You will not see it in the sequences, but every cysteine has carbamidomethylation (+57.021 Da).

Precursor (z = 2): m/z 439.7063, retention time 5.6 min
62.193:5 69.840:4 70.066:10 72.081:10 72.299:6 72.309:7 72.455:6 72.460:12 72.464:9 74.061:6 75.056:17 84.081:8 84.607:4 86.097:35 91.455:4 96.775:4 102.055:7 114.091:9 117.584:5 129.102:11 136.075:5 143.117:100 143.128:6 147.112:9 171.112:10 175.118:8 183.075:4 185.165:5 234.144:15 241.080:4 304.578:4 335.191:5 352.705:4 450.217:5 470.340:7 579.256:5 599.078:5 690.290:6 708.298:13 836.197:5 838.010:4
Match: GIEEDTSK
How sure: firm
Modifications: none; Elemental formula: C35H59N9O17; Monoisotopic mass: 877.4029 Da; Precursor error: -5.5 ppm; Species: Nitrospira moscoviensis
Peak labels:
- 143.117: a(2)
- 86.097: imm(L/I)
- 234.144: y(2)
- 708.298: y(6)
- 129.102: y(1)-H2O
- 171.112: b(2)
- 147.112: y(1)
- 84.081: imm(K-NH3)
- 102.055: imm(E)
- 690.290: y(6)-H2O
- 74.061: imm(T)
- 450.217: y(4)
- 335.191: y(3)
- 579.256: y(5)

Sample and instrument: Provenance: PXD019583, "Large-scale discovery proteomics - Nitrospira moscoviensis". Species of origin: Nitrospira moscoviensis. Protease: trypsin. Measured on Q Exactive.